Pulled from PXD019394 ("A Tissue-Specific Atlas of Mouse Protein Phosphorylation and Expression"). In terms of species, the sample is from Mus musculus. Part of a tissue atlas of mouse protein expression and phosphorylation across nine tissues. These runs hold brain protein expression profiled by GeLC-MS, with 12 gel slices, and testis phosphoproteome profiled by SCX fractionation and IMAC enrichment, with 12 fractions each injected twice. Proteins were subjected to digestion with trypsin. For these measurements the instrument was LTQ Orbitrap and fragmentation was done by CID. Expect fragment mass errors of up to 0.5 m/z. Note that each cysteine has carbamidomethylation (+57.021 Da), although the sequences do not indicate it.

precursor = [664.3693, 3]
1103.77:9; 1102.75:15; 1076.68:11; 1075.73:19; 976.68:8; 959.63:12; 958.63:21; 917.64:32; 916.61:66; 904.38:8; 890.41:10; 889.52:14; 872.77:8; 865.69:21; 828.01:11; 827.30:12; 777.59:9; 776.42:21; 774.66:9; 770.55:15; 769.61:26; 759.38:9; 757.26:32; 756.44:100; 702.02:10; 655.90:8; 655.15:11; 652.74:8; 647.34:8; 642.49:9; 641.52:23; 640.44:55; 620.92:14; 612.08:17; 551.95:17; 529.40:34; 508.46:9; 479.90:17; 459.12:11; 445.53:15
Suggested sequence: IAASYGNVISVFEPVSLPK, probability 90%
Mods: none; Calculated mass: 1990.0775 Da; Precursor error: +4.3 ppm; Share of listed intensity explained: 66%; Protein match: DmX-like protein 1 (Dmxl1, Q6PNC0); Position in protein: 72-90; Observed mass: 1990.086 Da
Identified fragments: y6 640.44, y7 769.61, y8 916.61, y9++ 508.46, y10 1102.75, y10++ 551.95, y17++ 904.38, b8 776.42, b9 889.52, b9++ 445.53, b10 976.68, b11 1075.73, b12++ 612.08, b15++ 774.66, b10-H2O 958.63, b10-H2O++ 479.90, b11-H2O++ 529.40, b17-H2O++ 865.69, y6 isotope 641.52, y7 isotope 770.55, b8 isotope 777.59, y8 isotope 917.64, b10-H2O isotope 959.63, b11 isotope 1076.68, y10 isotope 1103.77